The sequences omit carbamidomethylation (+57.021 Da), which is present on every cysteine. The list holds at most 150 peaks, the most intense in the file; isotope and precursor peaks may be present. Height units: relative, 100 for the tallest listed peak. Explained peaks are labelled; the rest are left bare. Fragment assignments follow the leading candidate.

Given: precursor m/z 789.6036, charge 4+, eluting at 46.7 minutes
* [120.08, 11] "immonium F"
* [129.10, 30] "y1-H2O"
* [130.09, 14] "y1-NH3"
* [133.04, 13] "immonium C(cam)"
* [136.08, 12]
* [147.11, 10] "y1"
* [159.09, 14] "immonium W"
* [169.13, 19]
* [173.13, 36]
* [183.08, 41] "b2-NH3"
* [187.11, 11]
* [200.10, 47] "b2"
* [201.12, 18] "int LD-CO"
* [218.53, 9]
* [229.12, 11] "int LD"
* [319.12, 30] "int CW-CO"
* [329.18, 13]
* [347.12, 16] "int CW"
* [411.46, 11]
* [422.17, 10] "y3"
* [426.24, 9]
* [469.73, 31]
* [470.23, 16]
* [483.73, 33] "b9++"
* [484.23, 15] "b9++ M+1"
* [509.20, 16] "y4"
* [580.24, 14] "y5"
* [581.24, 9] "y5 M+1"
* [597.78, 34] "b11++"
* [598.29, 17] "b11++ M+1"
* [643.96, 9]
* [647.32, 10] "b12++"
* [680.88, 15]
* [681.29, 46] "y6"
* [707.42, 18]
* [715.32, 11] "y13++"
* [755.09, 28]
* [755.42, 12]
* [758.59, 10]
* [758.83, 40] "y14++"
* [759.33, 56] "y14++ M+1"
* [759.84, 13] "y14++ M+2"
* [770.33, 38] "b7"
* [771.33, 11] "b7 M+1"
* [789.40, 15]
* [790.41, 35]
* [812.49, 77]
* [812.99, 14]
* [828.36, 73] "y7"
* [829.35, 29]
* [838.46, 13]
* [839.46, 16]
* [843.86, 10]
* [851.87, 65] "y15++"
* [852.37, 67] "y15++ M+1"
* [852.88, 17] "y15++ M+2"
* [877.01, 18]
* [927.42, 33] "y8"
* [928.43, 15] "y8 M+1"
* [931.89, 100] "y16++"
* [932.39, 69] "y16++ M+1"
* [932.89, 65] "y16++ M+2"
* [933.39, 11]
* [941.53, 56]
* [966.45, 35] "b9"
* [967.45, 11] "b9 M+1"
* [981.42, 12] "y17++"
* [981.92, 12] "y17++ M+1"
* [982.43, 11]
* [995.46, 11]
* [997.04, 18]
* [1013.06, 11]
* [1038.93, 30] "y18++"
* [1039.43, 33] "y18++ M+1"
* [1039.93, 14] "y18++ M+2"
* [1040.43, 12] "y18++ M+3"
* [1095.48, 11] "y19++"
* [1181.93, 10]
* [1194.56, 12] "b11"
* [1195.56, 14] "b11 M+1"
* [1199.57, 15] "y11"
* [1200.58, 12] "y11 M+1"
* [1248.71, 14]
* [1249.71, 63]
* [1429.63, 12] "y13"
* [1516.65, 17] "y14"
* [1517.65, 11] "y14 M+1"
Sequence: AQQM(ox)HTGPVLDVCWSDDGSKVFTASCDK
Confidence: almost certain
Modified residues: oxidation on M4; Theoretical neutral mass: 3154.3794 Da; Precursor mass error: +1.9 ppm; Backbone bonds with an ion: 17 of 27

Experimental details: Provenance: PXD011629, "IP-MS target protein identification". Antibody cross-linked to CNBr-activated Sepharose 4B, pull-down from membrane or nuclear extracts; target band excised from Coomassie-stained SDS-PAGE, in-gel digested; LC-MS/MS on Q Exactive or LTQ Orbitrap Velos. Recorded for this sample: material: SDS-PAGE gel band of immunoprecipitate; treatment: immunoprecipitation with monoclonal antibody; extract: antibody pull-down, in-gel digest. The peptides result from digestion with trypsin. How were the ions fragmented? By HCD.